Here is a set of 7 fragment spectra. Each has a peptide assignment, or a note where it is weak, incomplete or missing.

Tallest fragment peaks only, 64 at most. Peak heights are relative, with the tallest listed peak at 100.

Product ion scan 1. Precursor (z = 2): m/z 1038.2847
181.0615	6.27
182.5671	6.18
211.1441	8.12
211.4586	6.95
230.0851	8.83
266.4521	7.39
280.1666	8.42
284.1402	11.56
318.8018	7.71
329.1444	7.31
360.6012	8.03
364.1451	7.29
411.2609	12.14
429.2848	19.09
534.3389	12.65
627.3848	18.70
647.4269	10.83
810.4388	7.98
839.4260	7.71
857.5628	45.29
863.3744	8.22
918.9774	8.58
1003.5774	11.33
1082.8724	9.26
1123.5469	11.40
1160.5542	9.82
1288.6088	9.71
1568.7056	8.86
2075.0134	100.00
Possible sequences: not identified
Observed mass: 2074.555 Da

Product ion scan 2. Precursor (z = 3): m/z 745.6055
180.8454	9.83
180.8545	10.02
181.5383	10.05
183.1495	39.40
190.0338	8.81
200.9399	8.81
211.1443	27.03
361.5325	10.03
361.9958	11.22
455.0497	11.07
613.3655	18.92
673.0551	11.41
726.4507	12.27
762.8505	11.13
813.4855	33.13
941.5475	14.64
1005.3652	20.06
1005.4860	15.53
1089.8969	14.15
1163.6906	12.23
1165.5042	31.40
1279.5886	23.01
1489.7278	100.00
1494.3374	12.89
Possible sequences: no reliable match
Observed mass: 2233.795 Da

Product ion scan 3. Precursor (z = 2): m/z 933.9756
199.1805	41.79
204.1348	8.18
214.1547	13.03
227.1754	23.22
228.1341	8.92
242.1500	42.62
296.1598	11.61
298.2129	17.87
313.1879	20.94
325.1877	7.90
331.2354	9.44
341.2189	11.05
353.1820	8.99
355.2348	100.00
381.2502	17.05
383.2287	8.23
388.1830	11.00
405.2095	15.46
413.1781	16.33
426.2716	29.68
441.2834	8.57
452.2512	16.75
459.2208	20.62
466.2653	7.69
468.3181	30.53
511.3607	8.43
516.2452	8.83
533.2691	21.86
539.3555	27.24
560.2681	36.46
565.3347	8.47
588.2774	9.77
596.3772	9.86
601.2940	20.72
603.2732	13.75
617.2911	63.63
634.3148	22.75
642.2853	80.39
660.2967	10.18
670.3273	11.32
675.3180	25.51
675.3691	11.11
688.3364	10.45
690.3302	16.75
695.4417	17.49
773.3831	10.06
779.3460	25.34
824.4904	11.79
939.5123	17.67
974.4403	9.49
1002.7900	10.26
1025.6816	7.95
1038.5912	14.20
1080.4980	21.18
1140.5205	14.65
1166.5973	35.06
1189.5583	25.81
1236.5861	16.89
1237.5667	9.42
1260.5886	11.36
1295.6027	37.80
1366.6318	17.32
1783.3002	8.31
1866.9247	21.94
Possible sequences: unassigned
Observed mass: 1865.937 Da

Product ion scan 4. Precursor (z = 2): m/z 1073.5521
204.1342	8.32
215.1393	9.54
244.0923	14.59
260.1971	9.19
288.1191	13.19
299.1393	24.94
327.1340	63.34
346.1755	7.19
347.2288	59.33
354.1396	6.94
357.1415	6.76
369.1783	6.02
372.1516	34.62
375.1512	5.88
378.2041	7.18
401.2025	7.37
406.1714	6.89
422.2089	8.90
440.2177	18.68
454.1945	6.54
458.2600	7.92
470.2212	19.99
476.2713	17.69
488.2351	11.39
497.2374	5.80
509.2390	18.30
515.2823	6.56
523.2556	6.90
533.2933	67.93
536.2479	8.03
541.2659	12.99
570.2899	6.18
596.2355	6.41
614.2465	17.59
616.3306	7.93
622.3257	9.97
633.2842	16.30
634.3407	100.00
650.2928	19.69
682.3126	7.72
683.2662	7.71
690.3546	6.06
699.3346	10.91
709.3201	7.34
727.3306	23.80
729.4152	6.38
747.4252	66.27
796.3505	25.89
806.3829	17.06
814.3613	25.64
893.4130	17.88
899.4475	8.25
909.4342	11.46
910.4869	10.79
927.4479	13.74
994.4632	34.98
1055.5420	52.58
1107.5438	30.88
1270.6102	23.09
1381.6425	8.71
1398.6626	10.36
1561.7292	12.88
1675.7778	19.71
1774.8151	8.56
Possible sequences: not identified
Observed mass: 2145.090 Da

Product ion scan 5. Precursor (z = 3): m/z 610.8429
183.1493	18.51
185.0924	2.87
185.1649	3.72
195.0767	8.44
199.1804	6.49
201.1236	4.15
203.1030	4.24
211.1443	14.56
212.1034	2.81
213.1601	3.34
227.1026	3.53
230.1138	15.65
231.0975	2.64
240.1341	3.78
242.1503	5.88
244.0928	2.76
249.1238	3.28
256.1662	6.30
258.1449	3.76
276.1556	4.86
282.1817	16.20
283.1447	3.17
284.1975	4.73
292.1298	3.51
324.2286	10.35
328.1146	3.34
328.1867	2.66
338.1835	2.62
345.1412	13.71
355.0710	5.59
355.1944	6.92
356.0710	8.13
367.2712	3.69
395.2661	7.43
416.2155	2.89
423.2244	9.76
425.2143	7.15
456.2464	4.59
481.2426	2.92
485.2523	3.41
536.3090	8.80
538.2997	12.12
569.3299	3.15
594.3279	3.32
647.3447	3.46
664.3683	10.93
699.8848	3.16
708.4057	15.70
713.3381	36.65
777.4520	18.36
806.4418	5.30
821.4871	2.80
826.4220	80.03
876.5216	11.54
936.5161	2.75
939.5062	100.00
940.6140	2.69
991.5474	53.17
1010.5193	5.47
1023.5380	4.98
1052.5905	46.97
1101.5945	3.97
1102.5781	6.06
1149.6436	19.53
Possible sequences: unassigned
Observed mass: 1829.507 Da

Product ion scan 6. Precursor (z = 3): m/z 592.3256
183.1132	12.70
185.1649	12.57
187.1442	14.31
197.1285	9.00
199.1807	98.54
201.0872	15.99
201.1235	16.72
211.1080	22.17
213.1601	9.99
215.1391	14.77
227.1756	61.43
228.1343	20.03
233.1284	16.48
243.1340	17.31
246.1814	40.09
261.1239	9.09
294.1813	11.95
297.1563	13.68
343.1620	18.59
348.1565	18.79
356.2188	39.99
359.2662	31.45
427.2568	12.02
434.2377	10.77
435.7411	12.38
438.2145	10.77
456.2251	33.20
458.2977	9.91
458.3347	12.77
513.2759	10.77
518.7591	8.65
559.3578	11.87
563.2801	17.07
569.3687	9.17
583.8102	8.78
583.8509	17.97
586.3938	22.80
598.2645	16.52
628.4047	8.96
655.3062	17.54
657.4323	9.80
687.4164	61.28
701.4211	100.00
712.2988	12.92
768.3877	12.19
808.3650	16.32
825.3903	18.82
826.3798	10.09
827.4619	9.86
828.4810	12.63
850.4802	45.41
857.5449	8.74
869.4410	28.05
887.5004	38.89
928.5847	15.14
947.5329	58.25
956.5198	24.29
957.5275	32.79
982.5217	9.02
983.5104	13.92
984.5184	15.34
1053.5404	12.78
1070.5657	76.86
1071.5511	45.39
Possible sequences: none found
Observed mass: 1773.955 Da

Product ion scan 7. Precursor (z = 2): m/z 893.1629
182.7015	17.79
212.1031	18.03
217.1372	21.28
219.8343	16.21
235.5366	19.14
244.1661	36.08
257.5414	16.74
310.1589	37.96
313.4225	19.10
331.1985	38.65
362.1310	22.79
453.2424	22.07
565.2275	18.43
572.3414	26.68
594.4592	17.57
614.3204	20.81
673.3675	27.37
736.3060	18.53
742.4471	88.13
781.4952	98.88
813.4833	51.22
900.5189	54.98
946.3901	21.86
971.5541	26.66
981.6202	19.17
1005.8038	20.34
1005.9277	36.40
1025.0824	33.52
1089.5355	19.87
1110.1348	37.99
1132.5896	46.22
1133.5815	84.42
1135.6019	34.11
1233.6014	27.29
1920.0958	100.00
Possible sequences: none found
Observed mass: 1784.311 Da

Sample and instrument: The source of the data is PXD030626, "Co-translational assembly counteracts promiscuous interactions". Species of origin: Saccharomyces cerevisiae. The study asks whether structural motifs in yeast nucleoporins drive co-translational assembly of nuclear pore subcomplexes. Quantitative mass spectrometry of StrepII-tagged Nsp1 pull-downs compared complex composition between Nup57 wild-type and Nup57 mutant strains (alpha-beta domain deletion and CCS1 chimeras with Nup82). The peptides result from digestion with trypsin. Acquired on Orbitrap Fusion Lumos. Where isotope peaks gave a fragment's charge, it was converted to its singly charged m/z.